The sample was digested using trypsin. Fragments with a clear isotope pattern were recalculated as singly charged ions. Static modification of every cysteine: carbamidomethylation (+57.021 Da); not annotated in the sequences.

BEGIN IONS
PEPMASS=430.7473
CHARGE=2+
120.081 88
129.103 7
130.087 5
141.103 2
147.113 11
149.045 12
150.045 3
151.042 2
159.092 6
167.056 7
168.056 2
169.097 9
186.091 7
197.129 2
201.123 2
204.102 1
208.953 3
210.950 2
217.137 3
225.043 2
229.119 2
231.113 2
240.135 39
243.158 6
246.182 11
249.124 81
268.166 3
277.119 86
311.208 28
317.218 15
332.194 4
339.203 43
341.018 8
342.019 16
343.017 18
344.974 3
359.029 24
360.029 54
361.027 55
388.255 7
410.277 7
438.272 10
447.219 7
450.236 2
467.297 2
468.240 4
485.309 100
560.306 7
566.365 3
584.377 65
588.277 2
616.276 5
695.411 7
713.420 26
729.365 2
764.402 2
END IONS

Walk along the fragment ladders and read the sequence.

Converting the precursor at m/z 430.7473 (2+) to neutral mass gives 859.480 Da.

Starting from water plus a proton (19.018), the y series reads from the C-terminus:
y1 147.113: +128.095 = K
y2 246.182: +99.069 = V
y3 317.218: +71.036 = A
y4 388.255: +71.037 = A
y5 485.309: +97.054 = P
y6 584.377: +99.068 = V
y7 713.420: +129.043 = E
The last y ion falls 147.07 short of MH+, which corresponds to F

The matched peptide reads FEVPAAVK and has a calculated mass of 859.480 Da.

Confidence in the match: firm, 99%
Ion assignments:
| m/z | ion |
|---|---|
| 147.113 | y1 |
| 246.182 | y2 |
| 317.218 | y3 |
| 388.255 | y4 |
| 485.309 | y5 |
| 243.158 | y5^2 |
| 584.377 | y6 |
| 713.420 | y7 |
| 277.119 | b2 |
| 129.103 | y1-18 |
| 130.087 | y1-17 |
| 695.411 | y7-18 |
| 249.124 | a2 |
| 141.103 | int. PA-28 |
| 169.097 | int. PA |
| 197.129 | int. VP |
| 201.123 | int. EV-28 |
| 229.119 | int. EV |
| 240.135 | int. PAA |
| 268.166 | int. VPA |
| 339.203 | int. VPAA |
| 120.081 | Imm-F |